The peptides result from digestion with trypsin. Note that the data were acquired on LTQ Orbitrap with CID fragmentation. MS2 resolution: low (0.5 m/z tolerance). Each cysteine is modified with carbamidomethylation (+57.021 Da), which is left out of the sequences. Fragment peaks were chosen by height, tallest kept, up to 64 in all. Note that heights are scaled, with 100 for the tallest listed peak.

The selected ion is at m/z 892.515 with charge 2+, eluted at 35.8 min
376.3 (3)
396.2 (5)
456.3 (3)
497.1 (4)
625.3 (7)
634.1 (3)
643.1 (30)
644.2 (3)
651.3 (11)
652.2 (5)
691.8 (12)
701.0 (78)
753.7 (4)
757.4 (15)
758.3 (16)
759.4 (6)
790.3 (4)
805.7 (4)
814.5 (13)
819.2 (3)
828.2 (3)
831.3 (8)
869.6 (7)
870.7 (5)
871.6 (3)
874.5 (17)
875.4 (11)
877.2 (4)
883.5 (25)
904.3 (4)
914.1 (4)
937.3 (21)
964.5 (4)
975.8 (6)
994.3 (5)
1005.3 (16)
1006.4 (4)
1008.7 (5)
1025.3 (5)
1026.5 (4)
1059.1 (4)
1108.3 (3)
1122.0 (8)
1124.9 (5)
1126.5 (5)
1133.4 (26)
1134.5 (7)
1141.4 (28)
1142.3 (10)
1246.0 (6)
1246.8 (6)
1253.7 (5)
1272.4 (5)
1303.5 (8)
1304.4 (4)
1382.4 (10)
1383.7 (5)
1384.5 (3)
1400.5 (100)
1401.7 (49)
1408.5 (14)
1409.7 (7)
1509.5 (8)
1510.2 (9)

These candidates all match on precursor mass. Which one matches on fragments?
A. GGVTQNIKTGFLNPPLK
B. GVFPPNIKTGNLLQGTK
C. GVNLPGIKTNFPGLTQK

The answer is C, GVNLPGIKTNFPGLTQK. In terms of matched b and y ions, the counts are 2 for A, 4 for B and 18 for C.

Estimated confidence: secure, 99%
Interpreted peaks:
b7-NH3	634.1
y6	643.1
y6 iso1	644.2
b7	651.3
y13-H2O²⁺	691.8
y13²⁺	701.0
y14²⁺	757.4
y7	790.3
y15²⁺	814.5
prec-H2O²⁺	883.5
y8	904.3
b10	994.3
y9	1005.3
y9 iso1	1006.4
y10	1133.4
y10 iso1	1134.5
b11	1141.4
b11 iso1	1142.3
y12	1303.5
y12 iso1	1304.4
y13	1400.5
y13 iso1	1401.7
b14	1408.5